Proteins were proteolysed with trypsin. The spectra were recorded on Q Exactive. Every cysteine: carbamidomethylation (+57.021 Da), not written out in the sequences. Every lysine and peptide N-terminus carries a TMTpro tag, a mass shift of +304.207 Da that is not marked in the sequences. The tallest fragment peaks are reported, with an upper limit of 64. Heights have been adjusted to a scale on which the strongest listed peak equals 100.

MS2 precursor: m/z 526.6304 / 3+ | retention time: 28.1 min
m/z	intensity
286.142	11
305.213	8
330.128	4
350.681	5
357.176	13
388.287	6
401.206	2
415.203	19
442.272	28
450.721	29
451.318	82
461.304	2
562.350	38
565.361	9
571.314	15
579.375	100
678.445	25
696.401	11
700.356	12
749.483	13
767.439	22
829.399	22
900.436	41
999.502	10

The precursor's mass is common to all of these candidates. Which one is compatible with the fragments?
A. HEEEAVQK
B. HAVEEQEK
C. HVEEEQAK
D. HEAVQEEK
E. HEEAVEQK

A
Matched b and y ions by option: 13 for A, 2 for B, 2 for C, 3 for D and 7 for E.

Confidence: very high, 99%
Peak assignments:
305.213: whole tag
330.128: int(EEA)
350.681: b3 2+
415.203: b4 2+
442.272: b1
450.721: b5 2+
451.318: y1
562.350: y2-NH3
571.314: b2
579.375: y2
678.445: y3
700.356: b3
749.483: y4
829.399: b4
900.436: b5
999.502: b6